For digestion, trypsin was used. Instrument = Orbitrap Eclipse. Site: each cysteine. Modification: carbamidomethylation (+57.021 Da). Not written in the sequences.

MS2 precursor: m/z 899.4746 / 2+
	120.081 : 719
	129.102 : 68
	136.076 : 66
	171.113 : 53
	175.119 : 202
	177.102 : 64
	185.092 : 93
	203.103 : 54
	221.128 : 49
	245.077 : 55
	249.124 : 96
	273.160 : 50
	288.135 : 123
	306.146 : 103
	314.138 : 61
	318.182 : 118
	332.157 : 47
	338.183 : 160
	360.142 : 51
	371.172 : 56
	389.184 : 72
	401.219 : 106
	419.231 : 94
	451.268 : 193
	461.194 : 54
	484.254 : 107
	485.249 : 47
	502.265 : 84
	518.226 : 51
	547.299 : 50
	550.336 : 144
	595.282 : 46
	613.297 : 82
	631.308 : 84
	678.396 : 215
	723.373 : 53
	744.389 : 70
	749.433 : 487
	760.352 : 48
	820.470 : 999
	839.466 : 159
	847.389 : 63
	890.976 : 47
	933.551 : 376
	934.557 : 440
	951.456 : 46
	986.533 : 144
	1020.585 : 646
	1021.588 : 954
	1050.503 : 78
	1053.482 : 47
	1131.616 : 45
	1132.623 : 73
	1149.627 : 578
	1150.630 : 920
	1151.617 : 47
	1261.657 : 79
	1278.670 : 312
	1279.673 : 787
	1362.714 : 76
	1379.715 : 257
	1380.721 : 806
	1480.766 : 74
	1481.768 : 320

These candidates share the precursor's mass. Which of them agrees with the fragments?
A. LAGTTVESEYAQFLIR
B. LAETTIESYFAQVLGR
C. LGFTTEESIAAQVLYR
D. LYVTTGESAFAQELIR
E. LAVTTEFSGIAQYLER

Choice C, LGFTTEESIAAQVLYR.

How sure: 99%
Peak assignments: imm. F 120.081 | imm. Y 136.076 | b2 171.113 | y1 175.119 | TT-18 internal 185.092 | TT internal 203.103 | FT-28 internal 221.128 | FT internal 249.124 | GFT-18 internal 288.135 | GFT internal 306.146 | b3 318.182 | y2 338.183 | TEE internal 360.142 | b4-18 401.219 | b4 419.231 | y3 451.268 | b5-18 502.265 | y4 550.336 | b6-18 631.308 | y5 678.396 | y6 749.433 | b7-18 760.352 | y7 820.470 | b8-18 847.389 | y8 933.551 | y8 iso1 934.557 | y9 1020.585 | y10-18 1131.616 | y10 1149.627 | y11 1278.670 | y12 1379.715 | y13 1480.766